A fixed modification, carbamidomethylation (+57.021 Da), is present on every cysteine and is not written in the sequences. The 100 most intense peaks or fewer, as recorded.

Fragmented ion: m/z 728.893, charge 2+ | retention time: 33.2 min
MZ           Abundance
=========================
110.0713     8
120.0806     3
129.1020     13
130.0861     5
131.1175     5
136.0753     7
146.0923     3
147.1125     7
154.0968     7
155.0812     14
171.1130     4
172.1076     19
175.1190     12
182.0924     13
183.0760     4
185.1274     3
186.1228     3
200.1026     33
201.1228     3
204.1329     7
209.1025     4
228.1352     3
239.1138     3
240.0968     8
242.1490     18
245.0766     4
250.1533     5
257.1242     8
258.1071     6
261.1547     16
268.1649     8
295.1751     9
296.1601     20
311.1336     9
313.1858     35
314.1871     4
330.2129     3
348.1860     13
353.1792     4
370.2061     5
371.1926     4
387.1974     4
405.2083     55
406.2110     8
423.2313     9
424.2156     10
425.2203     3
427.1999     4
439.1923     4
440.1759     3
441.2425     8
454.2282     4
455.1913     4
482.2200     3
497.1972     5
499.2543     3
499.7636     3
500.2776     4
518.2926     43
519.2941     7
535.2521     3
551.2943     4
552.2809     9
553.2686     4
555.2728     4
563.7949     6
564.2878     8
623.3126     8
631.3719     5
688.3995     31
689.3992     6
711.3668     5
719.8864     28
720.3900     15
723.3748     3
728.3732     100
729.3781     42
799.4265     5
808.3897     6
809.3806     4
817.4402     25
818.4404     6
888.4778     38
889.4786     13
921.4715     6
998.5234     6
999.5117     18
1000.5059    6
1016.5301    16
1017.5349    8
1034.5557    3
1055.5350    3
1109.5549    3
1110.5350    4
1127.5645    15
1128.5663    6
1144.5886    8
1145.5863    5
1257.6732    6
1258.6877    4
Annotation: 147.1125: y(1); 204.1329: y(2); 261.1547: y(3); 348.1860: y(4); 405.2083: y(5); 518.2926: y(6); 631.3719: y(7); 688.3995: y(8); 817.4402: y(9); 888.4778: y(10); 1016.5301: y(11); 1144.5886: y(12); 1257.6732: y(13); 200.1026: b(2); 313.1858: b(3); 441.2425: b(4); 129.1020: y(1)-H2O; 130.0861: y(1)-NH3; 186.1228: y(2)-H2O; 387.1974: y(5)-H2O; 500.2776: y(6)-H2O; 799.4265: y(9)-H2O; 998.5234: y(11)-H2O; 999.5117: y(11)-NH3; 499.7636: y(11)-H2O(2+); 1127.5645: y(12)-NH3; 563.7949: y(12)-H2O(2+); 564.2878: y(12)-NH3(2+); 182.0924: b(2)-H2O; 183.0760: b(2)-NH3; 295.1751: b(3)-H2O; 296.1601: b(3)-NH3; 423.2313: b(4)-H2O; 424.2156: b(4)-NH3; 551.2943: b(5)-H2O; 552.2809: b(5)-NH3; 623.3126: b(6)-NH3; 808.3897: b(8)-H2O; 809.3806: b(8)-NH3; 921.4715: b(9)-H2O; 1034.5557: b(10)-H2O; 172.1076: a(2); 719.8864: p-H2O(2+); 171.1130: int(GI); 185.1274: int(AL); 240.0968: int(AEG-H2O); 242.1490: int(LQ); 257.1242: int(QQ); 258.1071: int(AEG); 370.2061: int(LQQ); 371.1926: int(AEGI); 314.1871: b(3) 13C; 406.2110: y(5) 13C; 425.2203: b(4)-NH3 13C; 519.2941: y(6) 13C; 689.3992: y(8) 13C; 720.3900: p-H2O(2+) 13C; 818.4404: y(9) 13C; 889.4786: y(10) 13C; 1017.5349: y(11) 13C; 1128.5663: y(12)-NH3 13C; 1145.5863: y(12) 13C
ID: QALQQAEGIIGSGGK, probability 0.99
Elemental formula: C61H105N19O22; Monoisotopic mass: 1455.7682 Da; Backbone bonds with an ion: 13 of 14

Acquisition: The protein sample was treated with trypsin for digestion. Acquired on Q Exactive with HCD.